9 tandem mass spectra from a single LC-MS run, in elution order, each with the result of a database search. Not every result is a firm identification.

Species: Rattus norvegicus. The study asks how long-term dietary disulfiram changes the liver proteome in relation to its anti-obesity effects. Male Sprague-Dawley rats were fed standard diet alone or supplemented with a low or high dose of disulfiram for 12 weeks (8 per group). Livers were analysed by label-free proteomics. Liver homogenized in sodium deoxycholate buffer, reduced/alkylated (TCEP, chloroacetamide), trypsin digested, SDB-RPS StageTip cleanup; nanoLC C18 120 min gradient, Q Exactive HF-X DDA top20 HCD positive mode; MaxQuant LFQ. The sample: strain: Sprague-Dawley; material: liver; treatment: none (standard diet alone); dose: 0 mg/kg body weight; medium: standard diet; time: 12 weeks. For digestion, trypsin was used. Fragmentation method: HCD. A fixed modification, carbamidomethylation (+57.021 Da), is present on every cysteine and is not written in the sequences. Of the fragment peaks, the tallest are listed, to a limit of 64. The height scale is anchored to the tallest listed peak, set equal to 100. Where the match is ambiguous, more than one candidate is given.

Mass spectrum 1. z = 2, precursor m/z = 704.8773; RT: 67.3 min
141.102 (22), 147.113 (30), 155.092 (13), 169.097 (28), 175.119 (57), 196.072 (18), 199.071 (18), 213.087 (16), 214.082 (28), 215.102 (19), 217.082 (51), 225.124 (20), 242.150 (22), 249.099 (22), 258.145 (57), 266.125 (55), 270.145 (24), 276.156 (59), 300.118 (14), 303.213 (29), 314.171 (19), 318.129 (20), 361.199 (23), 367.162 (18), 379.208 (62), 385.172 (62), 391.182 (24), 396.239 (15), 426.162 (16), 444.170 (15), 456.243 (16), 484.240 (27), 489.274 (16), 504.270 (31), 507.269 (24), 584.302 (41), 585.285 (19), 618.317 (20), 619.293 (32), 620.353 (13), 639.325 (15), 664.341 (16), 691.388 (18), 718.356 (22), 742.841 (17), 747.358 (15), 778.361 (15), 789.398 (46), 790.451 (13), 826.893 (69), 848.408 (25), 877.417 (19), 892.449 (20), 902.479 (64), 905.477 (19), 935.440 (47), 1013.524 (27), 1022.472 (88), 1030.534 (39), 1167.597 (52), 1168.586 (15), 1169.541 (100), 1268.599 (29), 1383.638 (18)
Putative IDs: {"LQHQLAVDLDEK": "confident"}
Elemental formula: C61H101N17O21 | Share of listed intensity explained: 39% | Cleavages seen: 10 of 11 | Source protein: NXPE family member 4 (Nxpe4, Q5XI89) | Position in protein: 377-388
Annotated peaks:
y8	902.479
b3	379.208
y2	276.156
y2-H2O	258.145
y10	1167.597
y7	789.398
y10++	584.302
y9	1030.534
y5	619.293
y4	504.270
y1	147.113
y9-NH3	1013.524
b4	507.269
y3	391.182
b3-H2O	361.199
y6	718.356
b2	242.150
b2-NH3	225.124
b8	905.477
b6	691.388
y11-H2O++	639.325
b7	790.451
b5	620.353
Further peaks fit a co-eluting peptide: GSSETPATDVFSSTEEGEKR, charge 3, m/z 705.32; its peaks: y1 175.119, y2 303.213, y4 489.274, y5 618.317, y6 747.358, y7 848.408, y8 935.440, y9 1022.472, y10 1169.541, y12 1383.638

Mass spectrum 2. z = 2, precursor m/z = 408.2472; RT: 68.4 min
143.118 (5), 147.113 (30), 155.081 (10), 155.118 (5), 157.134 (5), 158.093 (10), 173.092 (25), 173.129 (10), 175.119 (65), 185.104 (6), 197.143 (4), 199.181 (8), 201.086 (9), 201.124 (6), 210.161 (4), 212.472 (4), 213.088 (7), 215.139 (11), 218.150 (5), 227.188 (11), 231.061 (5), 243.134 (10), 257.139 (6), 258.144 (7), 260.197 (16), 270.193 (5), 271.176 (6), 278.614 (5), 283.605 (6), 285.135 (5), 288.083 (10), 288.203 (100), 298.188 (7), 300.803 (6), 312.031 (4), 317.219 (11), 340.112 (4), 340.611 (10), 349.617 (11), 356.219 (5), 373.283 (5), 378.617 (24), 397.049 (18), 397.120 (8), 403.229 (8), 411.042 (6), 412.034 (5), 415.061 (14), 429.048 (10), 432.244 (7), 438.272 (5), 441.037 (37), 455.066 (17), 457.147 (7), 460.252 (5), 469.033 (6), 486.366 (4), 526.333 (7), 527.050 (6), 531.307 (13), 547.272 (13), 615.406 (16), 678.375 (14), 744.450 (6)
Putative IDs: {"AEELLLK": "confident"}
Elemental formula: C37H66N8O12 | Share of listed intensity explained: 15% | Cleavages seen: 6 of 6
Annotated peaks:
y1	147.113
a2	173.092
y5	615.406
y2	260.197
b2	201.086
y6	744.450
y3	373.283
y4	486.366
Further peaks fit a co-eluting peptide: KVINAFDDGLK, charge 3, m/z 407.23; its peaks: y3 317.219, y4 432.244, b5 526.333, y5 547.272

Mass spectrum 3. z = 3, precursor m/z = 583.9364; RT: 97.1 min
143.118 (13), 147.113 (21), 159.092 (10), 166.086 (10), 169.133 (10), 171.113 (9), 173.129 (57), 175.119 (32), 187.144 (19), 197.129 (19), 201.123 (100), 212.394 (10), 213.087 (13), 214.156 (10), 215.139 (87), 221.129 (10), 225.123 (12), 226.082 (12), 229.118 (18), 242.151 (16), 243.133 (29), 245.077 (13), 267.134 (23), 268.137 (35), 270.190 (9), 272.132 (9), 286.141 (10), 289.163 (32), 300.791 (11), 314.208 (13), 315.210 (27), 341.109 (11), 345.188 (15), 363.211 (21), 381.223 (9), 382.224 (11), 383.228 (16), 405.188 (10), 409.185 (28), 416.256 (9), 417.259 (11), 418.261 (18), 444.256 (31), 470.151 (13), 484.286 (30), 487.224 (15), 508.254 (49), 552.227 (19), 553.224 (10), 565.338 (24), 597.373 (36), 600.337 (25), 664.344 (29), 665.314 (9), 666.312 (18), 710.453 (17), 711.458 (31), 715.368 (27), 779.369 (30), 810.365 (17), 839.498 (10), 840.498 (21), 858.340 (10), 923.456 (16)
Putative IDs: {"ENDEIEAGIDGVVSM(+15.99)R": "fairly confident"}
Elemental formula: C70H116N20O30S | Share of listed intensity explained: 21% | Cleavages seen: 6 of 15 | Source protein: Oxaloacetate tautomerase FAHD1, mitochondrial (Fahd1, Q6AYQ8) | Position in protein: 198-213
Annotated peaks:
y4	508.254
y1	175.119
y4-CH4SO	444.256
y7	779.369
y6	664.344
y3	409.185
y7-CH4SO	715.368
y3-CH4SO	345.188
b4-H2O	470.151
b2-H2O	226.082
b3-H2O	341.109
b8	858.340

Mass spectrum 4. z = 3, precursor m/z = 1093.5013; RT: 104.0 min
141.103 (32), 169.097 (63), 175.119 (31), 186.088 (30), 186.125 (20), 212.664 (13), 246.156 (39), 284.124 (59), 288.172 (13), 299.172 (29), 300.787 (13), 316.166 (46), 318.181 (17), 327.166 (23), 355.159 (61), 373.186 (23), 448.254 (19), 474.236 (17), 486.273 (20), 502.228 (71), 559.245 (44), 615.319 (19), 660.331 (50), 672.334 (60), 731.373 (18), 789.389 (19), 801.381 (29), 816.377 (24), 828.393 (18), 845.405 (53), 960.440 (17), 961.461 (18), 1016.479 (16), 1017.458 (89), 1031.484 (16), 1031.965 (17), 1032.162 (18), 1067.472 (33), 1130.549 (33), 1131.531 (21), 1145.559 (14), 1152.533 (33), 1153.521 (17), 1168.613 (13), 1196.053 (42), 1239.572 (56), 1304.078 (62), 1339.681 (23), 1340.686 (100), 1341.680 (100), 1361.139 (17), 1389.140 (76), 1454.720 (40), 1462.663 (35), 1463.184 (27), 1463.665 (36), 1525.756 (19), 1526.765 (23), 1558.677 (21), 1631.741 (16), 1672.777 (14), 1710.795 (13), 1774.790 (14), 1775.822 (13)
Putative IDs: {"ADPAFGLESSGIAGTASDEPERIEESGTEEAR": "fairly confident"}
Elemental formula: C135H212N38O57 | Share of listed intensity explained: 48% | Cleavages seen: 14 of 31 | Source protein: SWI/SNF related, matrix associated, actin dependent regulator of chromatin, subfamily c, member 2 (Smarcc2, D4A510) | Position in protein: 760-791
Annotated peaks:
y27++	1389.140
b5	502.228
y25++	1304.078
b4	355.159
b7	672.334
b3	284.124
y24++	1239.572
int PAF	316.166
b6	559.245
y23++	1196.053
y2	246.156
y28++	1462.663
y20++	1067.472
y22++	1152.533
y1	175.119
int GIAG	299.172
b8	801.381
y14++	816.377
int PAFG	373.186
a4	327.166
int PAFGL	486.273
int FGL	318.181
y19++	1031.965
a5	474.236
y14	1631.741
y30+++	1031.484
b12	1145.559

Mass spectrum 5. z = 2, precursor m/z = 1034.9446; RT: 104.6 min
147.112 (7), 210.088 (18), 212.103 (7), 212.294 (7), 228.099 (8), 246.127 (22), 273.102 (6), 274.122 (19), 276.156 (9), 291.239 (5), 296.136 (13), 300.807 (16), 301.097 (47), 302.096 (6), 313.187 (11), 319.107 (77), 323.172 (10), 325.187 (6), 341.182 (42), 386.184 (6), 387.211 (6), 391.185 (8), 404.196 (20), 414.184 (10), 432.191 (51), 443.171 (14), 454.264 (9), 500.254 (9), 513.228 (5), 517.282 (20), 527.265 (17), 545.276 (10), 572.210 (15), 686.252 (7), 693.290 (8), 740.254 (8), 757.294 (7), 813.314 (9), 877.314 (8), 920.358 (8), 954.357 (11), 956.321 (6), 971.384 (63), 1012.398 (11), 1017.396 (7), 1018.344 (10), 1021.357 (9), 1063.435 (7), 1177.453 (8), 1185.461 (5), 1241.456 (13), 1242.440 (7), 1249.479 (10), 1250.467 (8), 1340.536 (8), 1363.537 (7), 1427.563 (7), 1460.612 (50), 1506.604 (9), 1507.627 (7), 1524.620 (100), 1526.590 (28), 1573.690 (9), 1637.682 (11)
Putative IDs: {"GTCILPSVNDMM(+15.99)DDIDEK": "tentative", "GTCILPSVNDM(+15.99)MDDIDEK": "tentative"}
Source protein: Flavin-containing monooxygenase 3 (Fmo3, Q9EQ76) | Position in protein: 395-412
Annotated peaks, assuming the first:
y13	1524.620
b3	319.107
b4	432.191
y13-CH4SO	1460.612
b3-H2O	301.097
a4	404.196
a5	517.282
b5-H2O	527.265
y10	1241.456
y8	1012.398
b5	545.276
b4-H2O	414.184
y13-H2O	1506.604
y2	276.156
y3	391.185
y11	1340.536
y12	1427.563
y1	147.112
int PSVND	513.228

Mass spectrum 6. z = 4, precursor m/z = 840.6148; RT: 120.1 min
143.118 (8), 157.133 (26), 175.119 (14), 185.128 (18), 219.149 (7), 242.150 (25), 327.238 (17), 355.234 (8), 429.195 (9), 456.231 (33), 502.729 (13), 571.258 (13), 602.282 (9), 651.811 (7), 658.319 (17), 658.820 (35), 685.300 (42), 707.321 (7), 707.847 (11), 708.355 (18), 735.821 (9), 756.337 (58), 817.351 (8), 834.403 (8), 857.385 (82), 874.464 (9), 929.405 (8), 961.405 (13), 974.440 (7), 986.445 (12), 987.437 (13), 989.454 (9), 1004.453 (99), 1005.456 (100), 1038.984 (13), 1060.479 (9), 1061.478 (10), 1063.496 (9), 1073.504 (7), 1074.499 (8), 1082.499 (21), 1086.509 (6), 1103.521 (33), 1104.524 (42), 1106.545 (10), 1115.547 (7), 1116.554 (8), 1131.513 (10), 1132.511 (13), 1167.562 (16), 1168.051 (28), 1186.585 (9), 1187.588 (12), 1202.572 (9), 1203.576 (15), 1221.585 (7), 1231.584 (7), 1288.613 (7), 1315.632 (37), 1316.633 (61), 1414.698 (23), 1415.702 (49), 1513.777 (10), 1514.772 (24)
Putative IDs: {"KSDGVHTVETEDGDYMFCFDNTFSTISEK": "tentative"}
Annotated peaks:
b14++	735.821
b15++	817.351
y11	1288.613
Further peaks fit a co-eluting peptide: ALGISPFHEYAEVVFTANDSGHR, charge 3, m/z 839.74; its peaks: y1 175.119, b2 185.128, b3 242.150, b4 355.234, y4 456.231, y5 571.258, y6 685.300, y7 756.337, y8 857.385, y9 1004.453, y10 1103.521, b10 1115.547, b11 1186.585, b12 1315.632, b13 1414.698, b14 1513.777

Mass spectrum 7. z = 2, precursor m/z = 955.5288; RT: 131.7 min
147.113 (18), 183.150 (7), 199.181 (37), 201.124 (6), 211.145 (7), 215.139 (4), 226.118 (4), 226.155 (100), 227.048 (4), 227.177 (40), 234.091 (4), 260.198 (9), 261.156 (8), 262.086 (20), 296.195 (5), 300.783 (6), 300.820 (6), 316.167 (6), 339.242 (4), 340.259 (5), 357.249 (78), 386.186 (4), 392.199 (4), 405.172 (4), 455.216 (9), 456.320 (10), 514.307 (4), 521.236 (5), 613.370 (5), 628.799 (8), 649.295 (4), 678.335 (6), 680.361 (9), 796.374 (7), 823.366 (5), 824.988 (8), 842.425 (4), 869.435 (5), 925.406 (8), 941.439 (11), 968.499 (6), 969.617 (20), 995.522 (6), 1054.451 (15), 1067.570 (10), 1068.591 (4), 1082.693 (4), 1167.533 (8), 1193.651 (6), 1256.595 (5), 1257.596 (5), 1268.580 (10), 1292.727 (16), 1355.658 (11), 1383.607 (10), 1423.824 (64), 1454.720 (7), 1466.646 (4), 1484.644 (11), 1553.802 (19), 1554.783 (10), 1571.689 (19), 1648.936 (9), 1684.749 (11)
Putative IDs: {"TCPKPDELPFAVVVPLK": "confident"}
Elemental formula: C89H144N20O24S | Share of listed intensity explained: 59% | Cleavages seen: 10 of 16 | Source protein: Beta-2-glycoprotein 1 (Apoh, A6HK92) | Position in protein: 22-38
Annotated peaks:
int PK	226.155
y3	357.249
y13	1423.824
b2	262.086
y9	969.617
b14	1553.802
y1	147.113
b12	1355.658
b8	941.439
y4	456.320
y2	260.198
int PDEL	455.216
int PKPDEL	680.361
b11++	628.799
y15++	824.988
b10-H2O	1167.533
int LP	211.145
b13	1454.720
int LP-CO	183.150
int PFA	316.167
b12++	678.335
b11 M+1	1257.596
int PFAVVV	613.370
b11	1256.595
int VVP	296.195
a2	234.091
int CPK	386.186
y10	1082.693
Further peaks fit a co-eluting peptide: LILSTDTLEEFQEMNK, charge 2, m/z 955.98; its peaks: b2 227.177, y2 261.156, b3 340.259, y3 392.199, y4 521.236, y5 649.295, y7 925.406, y8 1054.451, y10 1268.580, y11 1383.607, y13 1571.689

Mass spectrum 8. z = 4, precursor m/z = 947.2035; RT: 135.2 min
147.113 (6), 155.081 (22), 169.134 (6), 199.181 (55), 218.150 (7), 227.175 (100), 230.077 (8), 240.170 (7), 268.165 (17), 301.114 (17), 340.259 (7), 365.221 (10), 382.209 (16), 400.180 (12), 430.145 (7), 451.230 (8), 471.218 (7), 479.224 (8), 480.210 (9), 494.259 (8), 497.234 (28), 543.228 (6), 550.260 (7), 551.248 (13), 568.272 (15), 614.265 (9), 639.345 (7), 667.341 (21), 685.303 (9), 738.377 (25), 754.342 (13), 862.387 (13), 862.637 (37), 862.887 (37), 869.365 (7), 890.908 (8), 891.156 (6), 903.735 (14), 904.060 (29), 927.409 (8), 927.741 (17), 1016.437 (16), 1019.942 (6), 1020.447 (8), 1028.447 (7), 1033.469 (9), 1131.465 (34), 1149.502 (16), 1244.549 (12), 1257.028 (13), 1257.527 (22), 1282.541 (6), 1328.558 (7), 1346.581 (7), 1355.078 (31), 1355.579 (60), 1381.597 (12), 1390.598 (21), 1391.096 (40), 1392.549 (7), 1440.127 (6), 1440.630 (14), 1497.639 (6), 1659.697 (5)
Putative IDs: {"ILIPGINDAVAPVTDEEHELYDHIDFDMEEFAK": "confident"}
Elemental formula: C170H253N39O57S | Share of listed intensity explained: 78% | Cleavages seen: 18 of 32
Annotated peaks:
b2	227.175
y22++ M+1	1355.579
a2	199.181
y23++ M+1	1391.096
y30++++ M+1	862.637
y30++++ M+2	862.887
y9	1131.465
y22++	1355.078
int PGIND	497.234
y20++ M+1	1257.527
int PG	155.081
y23++	1390.598
int IPG	268.165
y23+++ M+1	927.741
int NDA	301.114
y8	1016.437
y30+++	1149.502
int PGIN	382.209
int PGINDA	568.272
y24++ M+1	1440.630
y22+++	903.735
y6	754.342
y20++	1257.028
y30++++	862.387
y10	1244.549
y11	1381.597
int GIND	400.180
y3	365.221
y10-NH3++	614.265
y16++ M+1	1020.447
y4	494.259
y23+++	927.409
int ND	230.077
y22-NH3++	1346.581
b3	340.259
y7	869.365
y2	218.150
y1	147.113
y24++	1440.127
y16++	1019.942
y13	1659.697

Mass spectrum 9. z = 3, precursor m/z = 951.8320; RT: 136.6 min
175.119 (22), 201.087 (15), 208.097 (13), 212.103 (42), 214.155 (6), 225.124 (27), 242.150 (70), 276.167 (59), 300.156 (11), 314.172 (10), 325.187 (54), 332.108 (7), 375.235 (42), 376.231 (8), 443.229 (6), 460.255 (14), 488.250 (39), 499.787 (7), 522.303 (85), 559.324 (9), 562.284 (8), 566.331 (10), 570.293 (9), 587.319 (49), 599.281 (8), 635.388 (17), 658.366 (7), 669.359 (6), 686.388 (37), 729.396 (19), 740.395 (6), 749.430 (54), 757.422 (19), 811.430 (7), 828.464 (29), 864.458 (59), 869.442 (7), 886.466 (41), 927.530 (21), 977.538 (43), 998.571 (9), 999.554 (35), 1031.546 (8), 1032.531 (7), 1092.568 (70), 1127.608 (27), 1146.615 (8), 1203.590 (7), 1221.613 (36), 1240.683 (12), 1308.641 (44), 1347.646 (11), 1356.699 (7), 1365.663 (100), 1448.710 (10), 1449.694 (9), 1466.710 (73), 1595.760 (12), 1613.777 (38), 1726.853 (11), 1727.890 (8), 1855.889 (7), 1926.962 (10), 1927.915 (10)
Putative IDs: {"LQPNLYVVAELFTGSEDLDNIFVTR": "confident"}
Elemental formula: C130H201N31O41 | Share of listed intensity explained: 83% | Cleavages seen: 21 of 24 | Source protein: Glycogen debranching enzyme (Agl, A6HVA9) | Position in protein: 546-570
Annotated peaks:
y12	1365.663
y4	522.303
y13	1466.710
y9	1092.568
b2	242.150
y2	276.167
y7	864.458
int PNL	325.187
y6	749.430
int PNLYV	587.319
y11	1308.641
y8	977.538
int PN	212.103
y3	375.235
int PNLY	488.250
y14	1613.777
int PNLYVV	686.388
y10	1221.613
b7	828.464
b10	1127.608
b2-NH3	225.124
y1	175.119
b8	927.530
b6	729.396
y5	635.388
int AE	201.087
y14-H2O	1595.760
b11	1240.683
int VAE	300.156
y12-H2O	1347.646
y15	1726.853
y13-H2O	1448.710
int AEL	314.172
y17	1926.962
b5	566.331
y13-NH3	1449.694
b9	998.571
b7-NH3	811.430
y10-H2O	1203.590
int SED	332.108
a2	214.155